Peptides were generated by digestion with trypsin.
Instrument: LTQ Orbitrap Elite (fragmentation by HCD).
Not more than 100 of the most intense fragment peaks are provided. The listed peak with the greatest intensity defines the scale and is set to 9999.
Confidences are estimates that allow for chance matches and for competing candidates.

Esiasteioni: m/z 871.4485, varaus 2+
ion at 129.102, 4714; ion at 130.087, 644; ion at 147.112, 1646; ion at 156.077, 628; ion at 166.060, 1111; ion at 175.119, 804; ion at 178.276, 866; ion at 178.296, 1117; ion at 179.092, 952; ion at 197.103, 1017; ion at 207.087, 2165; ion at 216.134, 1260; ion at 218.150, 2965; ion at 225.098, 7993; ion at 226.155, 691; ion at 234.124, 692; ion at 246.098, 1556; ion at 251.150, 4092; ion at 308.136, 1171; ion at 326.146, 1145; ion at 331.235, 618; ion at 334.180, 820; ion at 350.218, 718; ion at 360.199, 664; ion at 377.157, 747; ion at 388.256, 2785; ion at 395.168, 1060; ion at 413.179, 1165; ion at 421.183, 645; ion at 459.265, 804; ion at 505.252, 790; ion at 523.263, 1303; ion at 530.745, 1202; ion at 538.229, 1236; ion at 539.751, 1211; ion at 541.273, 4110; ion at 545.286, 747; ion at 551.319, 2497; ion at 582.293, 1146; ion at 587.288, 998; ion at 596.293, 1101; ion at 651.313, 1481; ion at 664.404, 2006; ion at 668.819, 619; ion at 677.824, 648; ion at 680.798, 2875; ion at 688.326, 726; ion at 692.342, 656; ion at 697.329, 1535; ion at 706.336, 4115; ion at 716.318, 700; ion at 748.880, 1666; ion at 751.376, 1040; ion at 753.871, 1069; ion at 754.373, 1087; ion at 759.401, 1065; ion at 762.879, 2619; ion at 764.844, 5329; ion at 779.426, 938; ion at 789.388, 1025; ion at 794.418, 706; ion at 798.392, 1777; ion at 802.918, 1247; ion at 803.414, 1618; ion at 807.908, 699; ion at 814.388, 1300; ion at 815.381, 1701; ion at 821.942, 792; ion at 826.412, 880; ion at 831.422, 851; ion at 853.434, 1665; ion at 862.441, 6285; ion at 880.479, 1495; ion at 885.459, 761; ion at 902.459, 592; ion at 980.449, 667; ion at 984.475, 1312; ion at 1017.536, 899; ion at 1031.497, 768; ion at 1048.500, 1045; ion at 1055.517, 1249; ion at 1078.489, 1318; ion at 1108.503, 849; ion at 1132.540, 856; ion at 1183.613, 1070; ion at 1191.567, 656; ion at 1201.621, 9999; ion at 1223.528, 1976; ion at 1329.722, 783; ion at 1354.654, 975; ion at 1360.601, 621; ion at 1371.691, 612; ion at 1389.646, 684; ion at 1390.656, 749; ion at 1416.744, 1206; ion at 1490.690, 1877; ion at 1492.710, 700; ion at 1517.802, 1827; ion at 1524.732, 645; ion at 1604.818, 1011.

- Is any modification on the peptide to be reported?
  Modifications to report: none.

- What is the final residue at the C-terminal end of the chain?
  Lysine, i.e. K.

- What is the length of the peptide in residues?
  16 amino acid residues.

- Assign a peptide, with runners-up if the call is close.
  1. HSTSKPSHTDIYGLAK, 99%

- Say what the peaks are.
  129.10 y1-H2O, 130.09 y1-NH3, 147.11 y1, 197.10 a2, 207.09 b2-H2O, 216.13 internal SK, 218.15 y2, 225.10 b2, 226.16 internal KP, 308.14 b3-H2O, 326.15 b3, 331.24 y3, 388.26 y4, 395.17 b4-H2O, 413.18 b4, 523.26 b5-H2O, 530.75 b10-H2O(2+), 538.23 internal PSHTD, 539.75 b10(2+), 541.27 b5, 551.32 y5, 587.29 b11-H2O(2+), 596.29 b11(2+), 651.31 internal PSHTDI, 664.40 y6, 668.82 b12-H2O(2+), 677.82 b12(2+), 697.33 b13-H2O(2+), 706.34 b13(2+), 753.87 b14-H2O(2+), 754.37 b14-NH3(2+), 759.40 y14(2+), 762.88 b14(2+), 779.43 y7, 789.39 b15-H2O(2+), 798.39 b15(2+), 802.92 y15(2+), 803.41 y15(2+) isotope, 862.44 prec-H2O(2+), 880.48 y8, 1017.54 y9, 1078.49 b10, 1183.61 y11-H2O, 1191.57 b11, 1201.62 y11, 1329.72 y12, 1354.65 b12, 1416.74 y13, 1517.80 y14, 1524.73 b14, 1604.82 y15
Further peaks fit a co-eluting peptide: ITPAHDQNDYEVGQR (2+), giving 175.12 y1, 360.20 y3, 459.27 y4, 751.38 y6, 980.45 y8, 1108.50 y9, 1223.53 y10